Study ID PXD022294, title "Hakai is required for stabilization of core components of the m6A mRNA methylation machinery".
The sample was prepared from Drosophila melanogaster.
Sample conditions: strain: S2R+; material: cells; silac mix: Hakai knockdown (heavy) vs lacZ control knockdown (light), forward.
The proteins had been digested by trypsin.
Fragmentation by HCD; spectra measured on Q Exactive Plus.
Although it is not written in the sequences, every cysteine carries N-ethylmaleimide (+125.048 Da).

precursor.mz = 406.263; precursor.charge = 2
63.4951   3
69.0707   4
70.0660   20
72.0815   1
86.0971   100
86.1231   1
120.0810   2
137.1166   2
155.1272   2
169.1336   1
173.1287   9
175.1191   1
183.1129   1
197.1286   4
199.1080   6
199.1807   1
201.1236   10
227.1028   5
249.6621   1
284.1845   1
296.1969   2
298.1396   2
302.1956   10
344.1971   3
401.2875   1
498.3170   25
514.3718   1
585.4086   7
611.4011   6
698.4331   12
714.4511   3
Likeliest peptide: ISIPVFK[Label:13C(6)15N(2)] (99%)
PTMs: a heavy SILAC label on K7
Elemental formula: C34[13C]6H66N6[15N]2O9
Monoisotopic mass: 810.5095 Da
Bonds covered: 5 of 6
Precursor neutral mass: 810.511 Da
Order taken from the database: P4-V5
Annotated peaks:
- P immonium, 70.07
- V immonium, 72.08
- L/I immonium, 86.10
- F immonium, 120.08
- y1-H2O, 137.12
- y1, 155.13
- int(PV-CO), 169.13
- a2, 173.13
- b2-H2O, 183.11
- int(PV), 197.13
- b2, 201.12
- y4++, 249.66
- y2-H2O, 284.18
- b3-H2O, 296.20
- y2, 302.20
- int(PVF), 344.20
- y4, 498.32
- y5, 611.40
- y6, 698.43